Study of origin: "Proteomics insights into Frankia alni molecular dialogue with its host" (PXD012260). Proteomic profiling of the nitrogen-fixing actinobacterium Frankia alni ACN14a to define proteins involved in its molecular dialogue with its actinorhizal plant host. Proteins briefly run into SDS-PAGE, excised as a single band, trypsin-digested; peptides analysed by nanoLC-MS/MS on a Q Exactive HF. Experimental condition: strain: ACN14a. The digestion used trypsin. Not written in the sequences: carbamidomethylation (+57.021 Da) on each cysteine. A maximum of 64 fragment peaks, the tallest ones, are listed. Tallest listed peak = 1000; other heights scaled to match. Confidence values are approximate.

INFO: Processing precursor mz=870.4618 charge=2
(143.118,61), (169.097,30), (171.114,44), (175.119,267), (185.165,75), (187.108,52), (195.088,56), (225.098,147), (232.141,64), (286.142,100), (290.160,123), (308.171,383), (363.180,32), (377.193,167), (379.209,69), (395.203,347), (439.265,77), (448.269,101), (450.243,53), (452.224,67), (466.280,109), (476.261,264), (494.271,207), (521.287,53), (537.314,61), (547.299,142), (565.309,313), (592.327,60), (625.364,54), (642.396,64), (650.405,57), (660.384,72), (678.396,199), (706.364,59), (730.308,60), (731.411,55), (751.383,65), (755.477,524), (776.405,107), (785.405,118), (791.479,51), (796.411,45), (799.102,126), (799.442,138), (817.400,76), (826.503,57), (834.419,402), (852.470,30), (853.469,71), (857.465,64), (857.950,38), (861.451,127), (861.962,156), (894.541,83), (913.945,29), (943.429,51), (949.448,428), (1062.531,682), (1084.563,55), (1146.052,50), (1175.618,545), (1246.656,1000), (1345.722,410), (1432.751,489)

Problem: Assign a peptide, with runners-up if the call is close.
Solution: LGHSVAIIDQNAAAFGR
Match confidence: confident, 99%

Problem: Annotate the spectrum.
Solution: 143.118 a2+, 169.097 int SV-H2O, 171.114 b2+, 175.119 y1+, 187.108 int SV, 195.088 int GH, 225.098 int HS, 232.141 y2+, 290.160 b3-H2O+, 308.171 b3+, 377.193 b4-H2O+, 379.209 y3+, 395.203 b4+, 450.243 y4+, 466.280 a5+, 476.261 b5-H2O+, 494.271 b5+, 521.287 y5+, 537.314 a6+, 547.299 b6-H2O+, 565.309 b6+, 660.384 b7-H2O+, 678.396 b7+, 706.364 y7+, 776.405 y15-H2O++, 785.405 y15++, 791.479 b8+, 817.400 y8-NH3+, 834.419 y8+, 861.451 precursor-H2O++, 949.448 y9+, 1062.531 y10+, 1175.618 y11+, 1246.656 y12+, 1345.722 y13+, 1432.751 y14+

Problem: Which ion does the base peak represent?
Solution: The ion y12+ gives the peak at m/z 1246.656; it corresponds to the last 12 residues (AIIDQNAAAFGR), charge 1+.

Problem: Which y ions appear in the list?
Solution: y1, y2, y3, y4, y5, y7, y8, y9, y10, y11, y12, y13, y14 and y15.